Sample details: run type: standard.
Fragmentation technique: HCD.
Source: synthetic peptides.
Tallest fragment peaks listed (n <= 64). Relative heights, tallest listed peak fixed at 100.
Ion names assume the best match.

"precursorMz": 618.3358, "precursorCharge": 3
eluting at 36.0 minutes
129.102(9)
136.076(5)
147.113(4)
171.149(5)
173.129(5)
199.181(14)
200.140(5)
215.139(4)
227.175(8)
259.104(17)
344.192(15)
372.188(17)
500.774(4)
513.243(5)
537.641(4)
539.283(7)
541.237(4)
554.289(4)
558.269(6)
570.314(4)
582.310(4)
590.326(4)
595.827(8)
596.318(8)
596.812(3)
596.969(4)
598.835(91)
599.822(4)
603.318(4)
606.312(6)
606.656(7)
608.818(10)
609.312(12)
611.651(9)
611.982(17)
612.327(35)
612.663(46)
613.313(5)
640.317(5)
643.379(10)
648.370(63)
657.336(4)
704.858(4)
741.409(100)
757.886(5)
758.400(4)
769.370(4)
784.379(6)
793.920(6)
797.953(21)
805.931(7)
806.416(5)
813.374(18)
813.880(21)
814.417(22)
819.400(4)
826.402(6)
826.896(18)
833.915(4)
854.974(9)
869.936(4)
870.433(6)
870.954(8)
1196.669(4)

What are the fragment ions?
147.113 is y1 +K; 643.379 is y6; 758.400 is y7 +D; 500.774 is y9 2+ +NK; 1196.669 is y11 +PV; 598.835 is y11 2+; 648.370 is y12 2+ +V; 741.409 is y13 2+ +W; 797.953 is y14 2+ +L; 854.974 is y15 2+ +N; 570.314 is y15 3+; 259.104 is b3 +GSN; 372.188 is b4 +L; 558.269 is b5 +W; 657.336 is b6 +V; 129.102 is y1-H2O; 590.326 is y11-NH3 2+; 541.237 is b5-NH3; 596.812 is b11-H2O 2+; 344.192 is a4; 612.327 is precursor-H2O 3+; 612.663 is precursor-NH3 3+

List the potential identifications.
{"GSNLWVPVNKDPIQGTK": "99%"}